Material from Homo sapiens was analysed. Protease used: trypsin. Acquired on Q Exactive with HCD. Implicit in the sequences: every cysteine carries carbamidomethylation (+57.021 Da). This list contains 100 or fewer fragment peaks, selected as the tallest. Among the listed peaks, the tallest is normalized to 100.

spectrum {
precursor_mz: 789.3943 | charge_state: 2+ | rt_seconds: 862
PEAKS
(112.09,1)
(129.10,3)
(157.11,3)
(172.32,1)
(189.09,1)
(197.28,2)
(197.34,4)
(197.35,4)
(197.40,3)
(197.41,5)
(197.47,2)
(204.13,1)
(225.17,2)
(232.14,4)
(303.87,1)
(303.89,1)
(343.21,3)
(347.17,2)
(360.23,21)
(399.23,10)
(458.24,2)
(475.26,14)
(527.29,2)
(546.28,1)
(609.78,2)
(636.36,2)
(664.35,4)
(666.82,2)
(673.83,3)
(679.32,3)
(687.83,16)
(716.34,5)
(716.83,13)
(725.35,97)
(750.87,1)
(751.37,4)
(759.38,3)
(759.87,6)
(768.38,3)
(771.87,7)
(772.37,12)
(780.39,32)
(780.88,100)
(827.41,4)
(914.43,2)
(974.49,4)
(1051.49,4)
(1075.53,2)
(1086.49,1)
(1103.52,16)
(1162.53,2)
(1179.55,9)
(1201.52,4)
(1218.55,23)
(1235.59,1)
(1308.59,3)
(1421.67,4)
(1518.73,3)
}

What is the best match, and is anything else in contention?
RIEQHYFEDRGK 0.99

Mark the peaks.
* 112.09 = R-NH3 immonium
* 129.10 = y1-H2O
* 204.13 = y2
* 343.21 = y3-NH3
* 360.23 = y3
* 399.23 = b3
* 458.24 = y4-NH3
* 475.26 = y4
* 527.29 = b4
* 609.78 = b9 2+
* 636.36 = a5
* 664.35 = b5
* 679.32 = b10-NH3 2+
* 687.83 = b10 2+
* 716.34 = b11 2+
* 751.37 = y6
* 780.39 = p-H2O 2+
* 780.88 = p-NH3 2+
* 827.41 = b6
* 914.43 = y7
* 974.49 = b7
* 1051.49 = y8
* 1075.53 = a8
* 1086.49 = b8-NH3
* 1103.52 = b8
* 1162.53 = y9-NH3
* 1179.55 = y9
* 1201.52 = b9-NH3
* 1218.55 = b9
* 1308.59 = y10
* 1421.67 = y11

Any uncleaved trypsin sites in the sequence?
Cleavage was missed after R1 and R10, for a total of 2.

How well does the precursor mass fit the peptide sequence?
Using the theoretical m/z of 789.3946, one obtains an error of -0.4 ppm.